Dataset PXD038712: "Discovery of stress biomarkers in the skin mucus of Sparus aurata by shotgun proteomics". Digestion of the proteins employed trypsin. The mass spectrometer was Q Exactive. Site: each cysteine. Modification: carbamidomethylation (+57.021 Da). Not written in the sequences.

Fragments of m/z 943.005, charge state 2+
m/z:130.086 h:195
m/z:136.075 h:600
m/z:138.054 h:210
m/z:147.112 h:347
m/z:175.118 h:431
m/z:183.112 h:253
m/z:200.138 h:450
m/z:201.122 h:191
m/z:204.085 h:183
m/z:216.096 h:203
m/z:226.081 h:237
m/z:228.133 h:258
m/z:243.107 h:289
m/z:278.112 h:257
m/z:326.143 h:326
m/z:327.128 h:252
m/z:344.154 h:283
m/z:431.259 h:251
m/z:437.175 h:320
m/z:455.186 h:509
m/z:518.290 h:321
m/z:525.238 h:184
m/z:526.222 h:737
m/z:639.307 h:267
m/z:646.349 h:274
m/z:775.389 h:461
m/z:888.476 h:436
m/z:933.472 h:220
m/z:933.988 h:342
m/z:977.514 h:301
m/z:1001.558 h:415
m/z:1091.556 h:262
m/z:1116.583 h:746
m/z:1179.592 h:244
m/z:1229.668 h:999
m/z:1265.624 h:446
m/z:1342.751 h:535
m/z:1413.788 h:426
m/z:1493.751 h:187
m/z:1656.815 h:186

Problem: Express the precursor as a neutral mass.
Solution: 1883.995 Da, i.e. (m/z − 1.00728) × 2.

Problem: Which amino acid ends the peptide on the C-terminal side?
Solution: It is lysine (K).

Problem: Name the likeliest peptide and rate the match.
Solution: QNTQAILDLLEQSGQVK - 99%

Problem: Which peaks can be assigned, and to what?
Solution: 147.112 (y1 +K), 431.259 (y4 +GQV), 518.290 (y5 +S), 646.349 (y6 +Q), 775.389 (y7 +E), 888.476 (y8 +L), 1001.558 (y9 +L), 1116.583 (y10 +D), 1229.668 (y11 +L), 1342.751 (y12 +I), 1413.788 (y13 +A), 243.107 (b2 +QN), 344.154 (b3 +T), 130.086 (y1-NH3), 226.081 (b2-NH3), 326.143 (b3-H2O), 327.128 (b3-NH3), 455.186 (b4-NH3), 525.238 (b5-H2O), 526.222 (b5-NH3), 639.307 (b6-NH3), 1493.751 (b14-H2O), 933.988 (p-H2O++), 200.138 (internal-QV-CO), 216.096 (internal-NT), 228.133 (internal-QV)

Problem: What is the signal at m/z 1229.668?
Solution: It is y11 at m/z 1229.668: the last 11 residues (LDLLEQSGQVK), charge 1+.

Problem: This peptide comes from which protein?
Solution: Gasdermin Eb (GSDME, A0A671UVK0), residues 338 to 354.

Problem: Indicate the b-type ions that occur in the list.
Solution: b2 and b3.

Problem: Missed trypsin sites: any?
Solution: None were missed.